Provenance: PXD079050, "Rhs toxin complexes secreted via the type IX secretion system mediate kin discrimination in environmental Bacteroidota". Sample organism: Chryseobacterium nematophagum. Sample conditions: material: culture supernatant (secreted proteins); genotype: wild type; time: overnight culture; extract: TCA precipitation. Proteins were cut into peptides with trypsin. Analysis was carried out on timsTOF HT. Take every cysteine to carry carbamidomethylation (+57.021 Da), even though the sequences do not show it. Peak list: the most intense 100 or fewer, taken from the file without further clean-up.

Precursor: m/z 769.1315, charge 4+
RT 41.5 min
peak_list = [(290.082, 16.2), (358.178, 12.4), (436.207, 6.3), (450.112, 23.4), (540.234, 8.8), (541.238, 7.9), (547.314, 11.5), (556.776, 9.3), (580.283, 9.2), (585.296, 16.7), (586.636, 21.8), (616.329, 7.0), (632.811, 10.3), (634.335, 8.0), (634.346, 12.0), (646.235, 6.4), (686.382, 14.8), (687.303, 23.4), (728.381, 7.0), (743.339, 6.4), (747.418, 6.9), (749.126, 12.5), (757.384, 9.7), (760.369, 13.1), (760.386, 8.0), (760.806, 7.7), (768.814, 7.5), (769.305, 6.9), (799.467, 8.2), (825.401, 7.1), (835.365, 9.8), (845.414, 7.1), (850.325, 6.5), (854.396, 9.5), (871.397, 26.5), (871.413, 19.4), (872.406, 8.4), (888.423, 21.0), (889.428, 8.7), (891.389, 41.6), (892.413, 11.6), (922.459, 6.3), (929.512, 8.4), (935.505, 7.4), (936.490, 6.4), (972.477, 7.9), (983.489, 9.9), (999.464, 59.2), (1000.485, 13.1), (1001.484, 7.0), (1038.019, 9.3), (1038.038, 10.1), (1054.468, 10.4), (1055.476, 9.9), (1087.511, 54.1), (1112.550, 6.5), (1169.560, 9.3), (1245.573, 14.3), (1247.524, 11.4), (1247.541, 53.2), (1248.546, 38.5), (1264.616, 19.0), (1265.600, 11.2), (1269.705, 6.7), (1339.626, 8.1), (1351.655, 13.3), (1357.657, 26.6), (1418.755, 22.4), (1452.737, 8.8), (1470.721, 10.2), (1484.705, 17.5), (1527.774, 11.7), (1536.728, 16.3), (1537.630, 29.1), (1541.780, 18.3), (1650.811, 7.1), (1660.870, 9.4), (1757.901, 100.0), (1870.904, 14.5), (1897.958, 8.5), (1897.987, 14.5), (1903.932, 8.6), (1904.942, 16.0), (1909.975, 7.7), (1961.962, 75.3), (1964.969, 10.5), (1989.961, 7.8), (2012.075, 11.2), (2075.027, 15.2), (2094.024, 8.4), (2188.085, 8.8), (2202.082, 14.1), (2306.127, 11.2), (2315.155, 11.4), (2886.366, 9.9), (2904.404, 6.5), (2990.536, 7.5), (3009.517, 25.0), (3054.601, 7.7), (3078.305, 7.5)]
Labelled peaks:
b8(2+) 436.207
y5 547.314
b10(2+) 556.776
b6 580.283
b11(2+) 585.296
y16(3+) 586.636
y6-H2O 616.329
y6 634.335
b7 743.339
y7 747.418
y14(2+) 757.384
b8-NH3 854.396
b8 871.413
y9 935.505
y18-H2O(2+) 972.477
b9 999.464
y19(2+) 1038.019
b10 1112.550
b11 1169.560
y15 1660.870
y16 1757.901
y18-CH4SO 1897.958
y17 1904.942
y18 1961.962
y19 2075.027
y26-NH3 2886.366
Likeliest peptide: AVNHGTYQQIGM[+15.9949]PFYDKTASTLSTELGK, 90%
Modified residues: oxidation on M12
Formula: C135H209N35O45S
Monoisotopic mass: 3072.4863 Da
Error: +3.5 ppm
Intensity explained: 32%
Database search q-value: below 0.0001
Organism: Chryseobacterium nematophagum
Observed mass: 3072.497 Da
Order not fixed by the main ion series: A1-T6, Y15-A19, S20-T21, T24-K28